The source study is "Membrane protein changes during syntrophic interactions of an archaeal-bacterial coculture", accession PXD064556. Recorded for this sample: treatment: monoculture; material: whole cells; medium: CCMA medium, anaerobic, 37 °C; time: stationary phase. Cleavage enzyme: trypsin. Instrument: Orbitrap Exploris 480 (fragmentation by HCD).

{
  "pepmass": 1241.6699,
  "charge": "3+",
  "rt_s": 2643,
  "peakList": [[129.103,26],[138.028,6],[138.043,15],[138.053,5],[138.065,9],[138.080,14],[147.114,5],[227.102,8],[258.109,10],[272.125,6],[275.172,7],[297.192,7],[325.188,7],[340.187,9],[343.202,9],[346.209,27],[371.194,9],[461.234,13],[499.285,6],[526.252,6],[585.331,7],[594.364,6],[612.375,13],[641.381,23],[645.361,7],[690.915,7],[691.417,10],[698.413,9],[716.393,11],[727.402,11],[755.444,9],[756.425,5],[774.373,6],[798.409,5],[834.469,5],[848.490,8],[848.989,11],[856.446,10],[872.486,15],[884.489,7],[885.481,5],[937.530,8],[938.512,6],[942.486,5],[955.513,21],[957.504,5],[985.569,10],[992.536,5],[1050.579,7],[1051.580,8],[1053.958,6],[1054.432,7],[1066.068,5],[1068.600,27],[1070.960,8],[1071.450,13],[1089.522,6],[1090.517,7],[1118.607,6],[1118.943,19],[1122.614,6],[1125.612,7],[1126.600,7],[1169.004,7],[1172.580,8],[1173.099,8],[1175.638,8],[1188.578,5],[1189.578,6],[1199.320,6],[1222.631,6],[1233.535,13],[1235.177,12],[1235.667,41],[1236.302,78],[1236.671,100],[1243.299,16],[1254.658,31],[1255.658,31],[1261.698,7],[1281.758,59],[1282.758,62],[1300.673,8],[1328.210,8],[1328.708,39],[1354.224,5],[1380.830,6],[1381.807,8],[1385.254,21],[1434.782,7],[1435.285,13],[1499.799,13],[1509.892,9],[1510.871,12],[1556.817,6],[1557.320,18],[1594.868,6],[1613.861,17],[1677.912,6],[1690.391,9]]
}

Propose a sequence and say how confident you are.
1) EAGIKLDEVIGEPELFTADSVEVPAKLGVAAIDAGAK (prob. 99%)

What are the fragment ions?
129.103 y1-H2O
147.114 y1
227.102 internal-EP
258.109 b3
275.172 y3
297.192 internal-PAK
340.187 internal-PEL
346.209 y4
371.194 b4
461.234 y5
499.285 b5
594.364 b6-H2O
612.375 b6
641.381 y14 2+
645.361 y7
690.915 y15 2+
691.417 y15 2+ 13C
716.393 y8
727.402 b7
755.444 y16 2+
848.490 y18 2+
848.989 y18 2+ 13C
856.446 b8
872.486 y10
955.513 b9
985.569 y11
1050.579 b10-H2O
1051.580 b10-NH3
1068.600 b10
1125.612 b11
1235.177 y25 2+
1235.667 prec-H2O 3+
1254.658 b12
1255.658 b12 13C
1281.758 y14
1282.758 y14 13C
1328.210 y27 2+
1380.830 y15

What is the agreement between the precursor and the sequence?
Against the calculated m/z of 1241.6628, the error is +5.7 ppm.

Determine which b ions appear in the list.
b3, b4, b5, b6, b7, b8, b9, b10, b11 and b12.